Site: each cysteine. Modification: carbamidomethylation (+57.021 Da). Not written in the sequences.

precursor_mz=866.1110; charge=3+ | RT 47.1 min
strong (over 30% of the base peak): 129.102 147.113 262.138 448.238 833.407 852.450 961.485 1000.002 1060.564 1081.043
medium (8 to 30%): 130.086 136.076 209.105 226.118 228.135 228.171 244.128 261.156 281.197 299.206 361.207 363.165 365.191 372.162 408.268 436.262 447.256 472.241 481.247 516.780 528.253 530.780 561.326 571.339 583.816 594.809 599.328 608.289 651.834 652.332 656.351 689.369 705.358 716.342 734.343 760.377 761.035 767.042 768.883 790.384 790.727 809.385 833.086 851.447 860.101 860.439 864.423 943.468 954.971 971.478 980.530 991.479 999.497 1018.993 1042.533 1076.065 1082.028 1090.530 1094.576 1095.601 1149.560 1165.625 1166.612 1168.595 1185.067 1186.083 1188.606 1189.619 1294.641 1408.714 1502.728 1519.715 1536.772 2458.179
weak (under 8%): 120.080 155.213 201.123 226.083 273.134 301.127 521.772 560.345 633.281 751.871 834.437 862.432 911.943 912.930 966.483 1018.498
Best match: VKAHYGGFTVQNEANKYQISVN(deam)K (strong, 95%)
Precursor mass error: +1.2 ppm
Matched intensity: 69%
Taxon: Homo sapiens
Neutral mass: 2595.311 Da
Stretches of unproven order: G7-F8, Y17-Q18
Assigned peaks: y1 (147.113), y2 (262.138), y3 (361.207), y4 (448.238), y5 (561.326), y7 (852.450), y8 (980.530), y9 (1094.576), y10 (1165.625), y11 (1294.641), y12 (1408.714), y13 (1536.772), y13++ (768.883), y18++ (999.497), y19++ (1081.043), y20++ (1149.560), y21++ (1185.067), y21+++ (790.384), y22+++ (833.086), b2 (228.171), b3 (299.206), b4 (436.262), b5 (599.328), b6 (656.351), b8 (860.439), b9 (961.485), b9++ (481.247), b10 (1060.564), b10++ (530.780), b11 (1188.606), b11++ (594.809), b12++ (651.834), b13++ (716.342), b14 (1502.728), b14++ (751.871), b18++ (1018.498), y1-H2O (129.102), y1-NH3 (130.086), y2-H2O (244.128), y7-H2O (834.437), y13-NH3 (1519.715), y13-NH3++ (760.377), b3-H2O (281.197), b9-H2O (943.468), b9-H2O++ (472.241), b10-H2O (1042.533), b10-H2O++ (521.772), b16-NH3++ (864.423), a4 (408.268), p-H2O+++ (860.101), internal-TV (201.123), internal-VQ (228.135), internal-HY-CO (273.134), internal-HY (301.127), internal-GGFT (363.165), internal-AHY (372.162), immonium F (120.080), immonium Y (136.076), b12++ M+1 (652.332), y18++ M+1 (1000.002), b18++ M+1 (1018.993), b11 M+1 (1189.619)

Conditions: organism=Homo sapiens. The sample: material: L-PRF conditioned medium; extract: conditioned medium, 3 kDa ultrafiltration. The protease here was trypsin. Tandem mass spectra were obtained on LTQ Orbitrap Elite by means of HCD fragmentation.